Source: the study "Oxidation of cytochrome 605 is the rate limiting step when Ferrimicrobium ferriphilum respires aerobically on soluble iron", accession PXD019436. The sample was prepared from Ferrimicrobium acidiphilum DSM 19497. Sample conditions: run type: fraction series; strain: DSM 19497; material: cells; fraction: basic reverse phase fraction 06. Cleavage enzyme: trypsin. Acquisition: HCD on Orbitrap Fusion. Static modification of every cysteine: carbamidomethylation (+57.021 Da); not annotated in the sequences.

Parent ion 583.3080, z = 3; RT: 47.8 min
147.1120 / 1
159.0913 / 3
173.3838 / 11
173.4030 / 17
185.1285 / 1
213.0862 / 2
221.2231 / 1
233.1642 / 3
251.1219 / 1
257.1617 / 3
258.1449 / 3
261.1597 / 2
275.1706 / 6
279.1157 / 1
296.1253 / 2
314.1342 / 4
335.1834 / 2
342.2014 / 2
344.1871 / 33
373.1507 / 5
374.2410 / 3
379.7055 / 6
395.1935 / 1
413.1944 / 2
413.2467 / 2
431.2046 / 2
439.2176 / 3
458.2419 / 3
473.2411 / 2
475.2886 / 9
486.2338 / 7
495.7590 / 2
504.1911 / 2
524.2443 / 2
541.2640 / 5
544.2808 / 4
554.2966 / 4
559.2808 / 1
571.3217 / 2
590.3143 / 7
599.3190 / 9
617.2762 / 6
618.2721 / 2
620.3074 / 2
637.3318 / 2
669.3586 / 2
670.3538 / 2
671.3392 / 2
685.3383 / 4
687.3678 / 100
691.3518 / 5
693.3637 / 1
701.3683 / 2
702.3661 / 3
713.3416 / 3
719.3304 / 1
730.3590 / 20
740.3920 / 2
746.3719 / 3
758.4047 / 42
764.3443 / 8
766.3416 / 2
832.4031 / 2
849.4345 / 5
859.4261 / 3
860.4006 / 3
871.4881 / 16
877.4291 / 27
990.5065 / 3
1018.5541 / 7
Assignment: WADLIMFLAPDTVQK
Confidence: 99%
Elemental formula: C82H126N18O22S; Monoisotopic mass: 1746.9015 Da; Matched intensity: 77%; Backbone bonds with an ion: 12 of 14; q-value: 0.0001; Neutral mass: 1746.902 Da
Fragment assignments: 147.11: y1, 159.09: immonium W, 185.13: int(LA), 213.09: int(PD), 233.16: int(FL-CO), 251.12: int(MF-CO), 257.16: y2-H2O, 258.14: y2-NH3, 261.16: int(FL), 275.17: y2, 279.12: int(MF), 296.13: int(PDT-H2O), 314.13: int(PDT), 335.18: y6-H2O^2, 342.20: int(DLI), 344.19: y6^2, 373.15: b3, 374.24: y3, 379.71: y7^2, 458.24: a4, 473.24: int(DLIM), 475.29: y4, 486.23: b4, 541.26: int(PDTVQ), 571.32: a5, 590.31: y5, 599.32: b5, 669.36: y6-H2O, 687.37: y6, 702.37: a6, 730.36: b6, 740.39: y7-H2O, 758.40: y7, 849.43: a7, 871.49: y8, 877.43: b7, 990.51: b8, 1018.55: y9